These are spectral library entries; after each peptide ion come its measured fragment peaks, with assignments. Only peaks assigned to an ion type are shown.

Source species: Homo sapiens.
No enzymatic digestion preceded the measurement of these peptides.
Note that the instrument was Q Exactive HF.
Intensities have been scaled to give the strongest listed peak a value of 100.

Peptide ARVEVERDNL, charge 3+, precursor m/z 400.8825
	{84.045, 3} E-H2O immonium
	{86.097, 50} L/I immonium
	{102.055, 6} E immonium
	{132.102, 8} y1
	{211.119, 11} b2-NH3
	{228.146, 10} b2
	{327.215, 2} b3
	{428.259, 3} a4
	{456.257, 28} b4
	{629.287, 10} y5-NH3
	{646.315, 4} y5
	{955.497, 45} b8
	{1052.516, 10} b9-NH3
	{1069.538, 100} b9
Confidence in the match: very high, 99%

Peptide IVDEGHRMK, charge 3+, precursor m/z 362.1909
	{84.045, 3} E-H2O immonium
	{84.081, 24} K-NH3 immonium
	{86.097, 100} L/I immonium
	{102.055, 4} E immonium
	{104.053, 2} M immonium
	{110.072, 19} H immonium
	{129.102, 20} y1-H2O
	{130.087, 6} y1-NH3
	{147.113, 6} y1
	{185.165, 16} a2
	{187.108, 5} internal VD-CO
	{213.160, 3} b2
	{215.103, 8} internal VD
	{217.082, 9} internal DE-CO
	{245.077, 6} internal DE
	{278.154, 1} y2
	{286.161, 4} y4++
	{428.195, 1} y7-NH3++
	{434.255, 8} y3
	{571.314, 7} y4
	{611.315, 1} y5-NH3
	{628.335, 45} y5
	{739.367, 33} y6-H2O
	{740.352, 1} y6-NH3
	{757.377, 46} y6
	{854.390, 10} y7-H2O
	{872.405, 79} y7
	{953.459, 7} y8-H2O
	{971.473, 41} y8
Confidence in the match: very high, 99%